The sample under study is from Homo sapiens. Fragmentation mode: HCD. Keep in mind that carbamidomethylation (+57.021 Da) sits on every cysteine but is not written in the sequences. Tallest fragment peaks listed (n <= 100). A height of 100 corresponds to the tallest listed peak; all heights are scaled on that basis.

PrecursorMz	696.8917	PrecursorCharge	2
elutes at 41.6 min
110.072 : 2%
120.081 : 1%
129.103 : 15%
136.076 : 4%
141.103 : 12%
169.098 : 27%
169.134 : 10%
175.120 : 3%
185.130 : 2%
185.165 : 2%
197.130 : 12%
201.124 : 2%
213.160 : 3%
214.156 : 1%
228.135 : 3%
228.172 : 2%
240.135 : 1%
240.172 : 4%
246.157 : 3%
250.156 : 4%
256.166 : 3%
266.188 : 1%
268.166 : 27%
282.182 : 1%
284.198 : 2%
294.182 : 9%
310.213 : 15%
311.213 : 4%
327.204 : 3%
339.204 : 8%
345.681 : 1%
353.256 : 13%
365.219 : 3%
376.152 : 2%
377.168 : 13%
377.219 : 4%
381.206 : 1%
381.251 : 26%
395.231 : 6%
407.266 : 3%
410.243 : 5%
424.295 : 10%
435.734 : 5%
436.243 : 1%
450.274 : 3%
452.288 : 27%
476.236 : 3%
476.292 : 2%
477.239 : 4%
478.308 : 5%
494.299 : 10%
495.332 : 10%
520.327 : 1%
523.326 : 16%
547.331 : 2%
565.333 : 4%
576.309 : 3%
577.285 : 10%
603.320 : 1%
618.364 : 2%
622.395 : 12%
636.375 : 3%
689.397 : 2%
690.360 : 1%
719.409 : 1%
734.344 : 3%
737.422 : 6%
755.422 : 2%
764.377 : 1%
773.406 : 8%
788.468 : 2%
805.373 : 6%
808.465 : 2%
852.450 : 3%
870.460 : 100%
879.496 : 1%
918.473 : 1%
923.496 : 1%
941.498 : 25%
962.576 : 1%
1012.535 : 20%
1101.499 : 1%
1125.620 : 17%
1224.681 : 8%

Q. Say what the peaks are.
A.
- y3, 377.168
- y4, 476.236
- y5, 577.285
- y7, 773.406
- y8, 870.460
- y8^2, 435.734
- y9, 941.498
- y10, 1012.535
- y11, 1125.620
- y12, 1224.681
- b2, 169.098
- b3, 268.166
- b4, 381.251
- b5, 452.288
- b6, 523.326
- y8-H2O, 852.450
- b3-H2O, 250.156
- a2, 141.103
- a3, 240.172
- a4, 353.256
- a5, 424.295
- a6, 495.332
- int. PV-CO, 169.134
- int. LA, 185.130
- int. VL-CO, 185.165
- int. PV, 197.130
- int. VT, 201.124
- int. VL, 213.160
- int. VK, 228.172
- int. AAP, 240.135
- int. LAA, 256.166
- int. VLA, 284.198
- int. PPV, 294.182
- int. PVL, 310.213
- int. APPV, 365.219
- int. PPVT, 395.231
- int. PPVTV, 494.299
- int. PPVTVK, 622.395

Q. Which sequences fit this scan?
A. APVLAAPPVTVKDD
Certainty: 99%